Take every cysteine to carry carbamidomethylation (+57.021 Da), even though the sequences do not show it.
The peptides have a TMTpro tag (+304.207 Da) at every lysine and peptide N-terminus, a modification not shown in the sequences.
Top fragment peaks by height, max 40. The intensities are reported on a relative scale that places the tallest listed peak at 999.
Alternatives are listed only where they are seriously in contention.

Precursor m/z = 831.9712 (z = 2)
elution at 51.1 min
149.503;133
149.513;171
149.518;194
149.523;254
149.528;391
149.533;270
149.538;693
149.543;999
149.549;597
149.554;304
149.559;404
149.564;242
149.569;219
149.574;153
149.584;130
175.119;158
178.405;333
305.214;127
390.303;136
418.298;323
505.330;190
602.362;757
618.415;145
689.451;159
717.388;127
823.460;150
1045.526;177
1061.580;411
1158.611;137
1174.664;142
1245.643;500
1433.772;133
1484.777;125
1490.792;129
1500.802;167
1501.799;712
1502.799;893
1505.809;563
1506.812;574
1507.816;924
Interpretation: LSLAQEDLISNR [0.99]
PTMs: only the fixed ones | Theoretical neutral mass: 1661.9273 Da | Precursor error: +0.3 ppm | Share of listed intensity explained: 27% | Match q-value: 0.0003 | Protein: Early endosome antigen 1 (EEA1, Q15075) | Position in protein: 1056-1067 | Order not shown by the fragments: Q5-E6, I9-N11
Peak identities: {"y(1)": 175.119, "tag ion": 305.214, "a(1)": 390.303, "b(1)": 418.298, "b(2)": 505.330, "y(5)": 602.362, "b(3)": 618.415, "b(4)": 689.451, "y(6)": 717.388, "prec-NH3(2+)": 823.460, "y(9)": 1045.526, "b(7)": 1061.580, "y(10)": 1158.611, "b(8)": 1174.664, "y(11)": 1245.643}

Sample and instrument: Derived from Homo sapiens. Digestion of the proteins employed trypsin. Peptides were fragmented with HCD and the spectra were recorded on Orbitrap Fusion Lumos.